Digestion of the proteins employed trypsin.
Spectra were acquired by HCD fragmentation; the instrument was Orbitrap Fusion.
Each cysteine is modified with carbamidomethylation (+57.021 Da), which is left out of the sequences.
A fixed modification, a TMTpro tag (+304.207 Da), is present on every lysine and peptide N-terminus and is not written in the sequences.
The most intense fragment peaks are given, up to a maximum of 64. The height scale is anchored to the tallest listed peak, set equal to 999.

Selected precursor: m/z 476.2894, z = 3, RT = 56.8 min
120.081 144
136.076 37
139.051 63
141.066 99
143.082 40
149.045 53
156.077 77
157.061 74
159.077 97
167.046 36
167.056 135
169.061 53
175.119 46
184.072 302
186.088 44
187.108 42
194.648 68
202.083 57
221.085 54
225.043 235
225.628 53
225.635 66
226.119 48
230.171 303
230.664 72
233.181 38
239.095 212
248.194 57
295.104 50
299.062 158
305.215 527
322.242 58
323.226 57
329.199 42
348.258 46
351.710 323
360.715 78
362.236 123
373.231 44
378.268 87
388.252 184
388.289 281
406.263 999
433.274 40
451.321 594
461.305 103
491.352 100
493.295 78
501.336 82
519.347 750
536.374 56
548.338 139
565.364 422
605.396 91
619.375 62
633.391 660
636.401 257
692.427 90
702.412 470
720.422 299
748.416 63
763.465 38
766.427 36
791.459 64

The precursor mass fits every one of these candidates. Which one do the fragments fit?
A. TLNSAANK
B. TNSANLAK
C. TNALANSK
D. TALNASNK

A fits best.

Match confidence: confident
Peaks accounted for: 451.321 [y1] | 565.364 [y2] | 636.401 [y3] | 406.263 [b1] | 519.347 [b2] | 633.391 [b3] | 720.422 [b4] | 791.459 [b5] | 548.338 [y2-17] | 619.375 [y3-17] | 501.336 [b2-18] | 702.412 [b4-18] | 378.268 [a1] | 491.352 [a2] | 605.396 [a3] | 692.427 [a4] | 763.465 [a5] | 141.066 [int. SA-18] | 143.082 [int. AA] | 159.077 [int. SA] | 184.072 [int. NS-18] | 186.088 [int. AN] | 202.083 [int. NS] | 305.215 [whole tag]